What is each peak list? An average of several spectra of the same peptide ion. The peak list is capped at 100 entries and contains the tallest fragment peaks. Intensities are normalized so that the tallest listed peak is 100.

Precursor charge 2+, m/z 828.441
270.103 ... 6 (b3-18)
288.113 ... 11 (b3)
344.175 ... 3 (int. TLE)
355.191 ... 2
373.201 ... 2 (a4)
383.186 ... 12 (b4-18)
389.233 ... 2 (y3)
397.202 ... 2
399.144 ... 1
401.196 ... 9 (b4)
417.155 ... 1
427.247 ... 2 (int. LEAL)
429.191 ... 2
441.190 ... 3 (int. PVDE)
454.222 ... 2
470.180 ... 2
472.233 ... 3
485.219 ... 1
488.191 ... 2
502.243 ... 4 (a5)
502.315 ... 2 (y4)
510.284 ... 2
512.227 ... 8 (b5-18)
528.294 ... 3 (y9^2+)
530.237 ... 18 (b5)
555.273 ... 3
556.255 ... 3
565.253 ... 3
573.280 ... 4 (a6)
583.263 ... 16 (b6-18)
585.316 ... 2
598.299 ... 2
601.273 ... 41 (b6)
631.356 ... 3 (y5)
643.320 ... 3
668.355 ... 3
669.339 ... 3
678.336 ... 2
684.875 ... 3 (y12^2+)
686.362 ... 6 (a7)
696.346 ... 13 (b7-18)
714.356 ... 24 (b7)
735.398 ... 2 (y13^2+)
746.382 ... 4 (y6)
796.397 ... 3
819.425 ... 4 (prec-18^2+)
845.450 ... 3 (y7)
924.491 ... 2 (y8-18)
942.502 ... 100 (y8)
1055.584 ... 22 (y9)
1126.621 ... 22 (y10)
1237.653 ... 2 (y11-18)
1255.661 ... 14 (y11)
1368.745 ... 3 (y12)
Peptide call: DATLEALPVDELIEK
Conf.: 0.99
PTMs: none
Chemical formula: C73H122N16O27
Theoretical neutral mass: 1654.8665 Da
Bonds covered: 11 of 14

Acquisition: Source organism: Zea mays. Fragmentation method: CID.